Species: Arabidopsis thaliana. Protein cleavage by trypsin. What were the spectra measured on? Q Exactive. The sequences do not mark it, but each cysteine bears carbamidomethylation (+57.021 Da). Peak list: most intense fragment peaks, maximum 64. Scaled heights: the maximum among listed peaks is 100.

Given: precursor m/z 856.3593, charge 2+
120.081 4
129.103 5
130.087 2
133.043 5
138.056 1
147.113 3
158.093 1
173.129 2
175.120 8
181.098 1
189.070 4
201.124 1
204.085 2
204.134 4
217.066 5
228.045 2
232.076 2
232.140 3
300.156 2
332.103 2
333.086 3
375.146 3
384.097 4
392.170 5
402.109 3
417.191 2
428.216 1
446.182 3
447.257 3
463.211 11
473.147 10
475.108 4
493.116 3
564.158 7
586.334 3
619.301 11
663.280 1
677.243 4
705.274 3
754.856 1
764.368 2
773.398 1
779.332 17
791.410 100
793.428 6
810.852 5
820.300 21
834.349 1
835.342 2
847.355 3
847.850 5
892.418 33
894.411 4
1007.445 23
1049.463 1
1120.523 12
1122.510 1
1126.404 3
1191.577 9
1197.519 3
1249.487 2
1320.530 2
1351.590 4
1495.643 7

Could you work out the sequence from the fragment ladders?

The precursor's neutral mass is 1710.704 Da, given m/z 856.3593 and charge 2+.

The y series is read from the C-terminus and starts from water plus a proton (19.018):
y1 175.120: +156.102 = R
y2 232.140: +57.020 = G
y3 392.170: +160.030 = C(+57.02)
y4 463.211: +71.041 = A
y 619.301: +156.090 = maybe R, or G + V; order not shown
y 779.332: +160.031 = C(+57.02)
y 892.418: +113.086 = L/I
y 1007.445: +115.027 = D
y 1120.523: +113.078 = L/I
y 1191.577: +71.054 = A
y 1351.590: +160.013 = C(+57.02)
y 1495.643: +144.053 = maybe G + S; order not shown
How far from the last y ion to MH+? 216.07 = maybe D + T, or E + S; order not shown

Series: b; read from: N-terminus; start: a proton (1.007):
b2 217.066: +216.059 = maybe D + T, or E + S; order not shown
b 705.274: +488.208 = an unresolved gap
b 820.300: +115.026 = D
b 1249.487: +429.187 = an unresolved gap
b 1320.530: +71.043 = A
Between the last b ion and the whole peptide (MH+ - H2O): 373.17 = an unresolved gap

Putting the steps together: (216.059 Da)(144.053 Da)CALDLC(156.090 Da)ACGR. This is not a full sequence. L is written for L/I.

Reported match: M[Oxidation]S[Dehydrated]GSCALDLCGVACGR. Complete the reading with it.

M[Oxidation]S[Dehydrated] weighs 216.057, for the gap of 216.059.
GS weighs 144.053, for the gap of 144.053.
GV weighs 156.090, for the gap of 156.090.
Peptide mass: 1710.695 Da (calculated).

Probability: 85%
Marked peaks: imm(C(cam)) = 133.043, y1-NH3 = 158.093, y1 = 175.120, a2 = 189.070, b2 = 217.066, internal-CA = 232.076, y2 = 232.140, internal-ALD = 300.156, y3-NH3 = 375.146, y3 = 392.170, y4-NH3 = 446.182, y4 = 463.211, y6 = 619.301, b7 = 705.274, y7 = 779.332, b8 = 820.300, precursor-H2O++ = 847.355, precursor-NH3++ = 847.850, y8 = 892.418, y9 = 1007.445, y10 = 1120.523, y11 = 1191.577, b12 = 1249.487, b13 = 1320.530, y12 = 1351.590, y14 = 1495.643